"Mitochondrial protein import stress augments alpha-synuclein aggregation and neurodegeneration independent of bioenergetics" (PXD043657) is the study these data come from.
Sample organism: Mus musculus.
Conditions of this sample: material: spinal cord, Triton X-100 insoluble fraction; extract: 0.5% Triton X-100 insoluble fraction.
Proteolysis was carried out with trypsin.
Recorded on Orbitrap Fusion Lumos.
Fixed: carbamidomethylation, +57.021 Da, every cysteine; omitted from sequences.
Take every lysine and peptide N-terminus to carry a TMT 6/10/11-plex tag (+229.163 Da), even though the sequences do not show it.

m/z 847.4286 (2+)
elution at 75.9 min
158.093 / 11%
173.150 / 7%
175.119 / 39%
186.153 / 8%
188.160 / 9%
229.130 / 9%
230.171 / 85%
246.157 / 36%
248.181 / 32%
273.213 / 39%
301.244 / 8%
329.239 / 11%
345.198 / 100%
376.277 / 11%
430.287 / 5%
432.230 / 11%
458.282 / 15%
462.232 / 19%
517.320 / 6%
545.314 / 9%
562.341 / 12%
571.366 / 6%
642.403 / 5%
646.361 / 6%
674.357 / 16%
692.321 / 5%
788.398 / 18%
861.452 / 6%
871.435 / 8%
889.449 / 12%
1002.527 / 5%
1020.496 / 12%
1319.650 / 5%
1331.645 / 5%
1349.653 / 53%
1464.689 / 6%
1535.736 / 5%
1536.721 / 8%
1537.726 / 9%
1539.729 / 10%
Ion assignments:
y1: 175.119
y2: 246.157
y4: 462.232
y6: 692.321
y9: 1020.496
y12: 1349.653
b1: 345.198
b2: 432.230
b3: 545.314
b4: 674.357
b5: 788.398
b6: 889.449
b7: 1002.527
b10: 1319.650
y1-NH3: 158.093
y2-NH3: 229.130
y12-H2O: 1331.645
b6-H2O: 871.435
a3: 517.320
a4: 646.361
a6: 861.452
intact tag: 230.171
Peptide matches:
- DSLENTLTESEAR, high, 99%
Chemical formula: C66[13C]4H117N18[15N]O29
Calculated monoisotopic mass: 1692.8369 Da
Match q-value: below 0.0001
Neutral mass: 1692.843 Da
Order not shown by the fragments: T8-E9